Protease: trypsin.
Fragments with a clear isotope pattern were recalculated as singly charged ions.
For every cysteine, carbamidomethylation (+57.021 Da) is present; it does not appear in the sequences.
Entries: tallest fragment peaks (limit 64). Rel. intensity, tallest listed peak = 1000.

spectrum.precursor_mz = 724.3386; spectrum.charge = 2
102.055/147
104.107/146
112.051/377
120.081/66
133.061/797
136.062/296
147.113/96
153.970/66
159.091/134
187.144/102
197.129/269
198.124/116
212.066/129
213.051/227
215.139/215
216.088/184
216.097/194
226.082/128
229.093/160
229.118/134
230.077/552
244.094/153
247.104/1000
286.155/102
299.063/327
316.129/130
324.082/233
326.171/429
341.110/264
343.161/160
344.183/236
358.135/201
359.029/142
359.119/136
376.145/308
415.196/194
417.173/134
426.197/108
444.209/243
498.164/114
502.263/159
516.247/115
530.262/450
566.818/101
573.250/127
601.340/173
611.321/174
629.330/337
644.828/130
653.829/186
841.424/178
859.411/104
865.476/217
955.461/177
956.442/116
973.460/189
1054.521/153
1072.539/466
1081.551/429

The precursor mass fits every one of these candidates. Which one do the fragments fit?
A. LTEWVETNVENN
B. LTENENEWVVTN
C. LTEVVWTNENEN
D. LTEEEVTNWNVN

A.

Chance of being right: 99%
Peak assignments: 102.055 imm E; 133.061 y1; 159.091 imm W; 187.144 a2; 197.129 b2-H2O; 215.139 b2; 216.097 internal TN; 226.082 internal EN-H2O; 229.093 y2-H2O; 229.118 internal VE; 230.077 y2-NH3; 244.094 internal EN; 247.104 y2; 286.155 internal WV; 316.129 internal EW; 326.171 b3-H2O; 343.161 internal NVE; 344.183 b3; 358.135 y3-H2O; 359.119 y3-NH3; 376.145 y3; 415.196 internal EWV; 444.209 internal VETN; 502.263 a4; 516.247 internal TEWV; 530.262 b4; 611.321 b5-H2O; 629.330 b5; 841.424 b7-H2O; 859.411 b7; 955.461 b8-H2O; 956.442 b8-NH3; 973.460 b8; 1054.521 b9-H2O; 1072.539 b9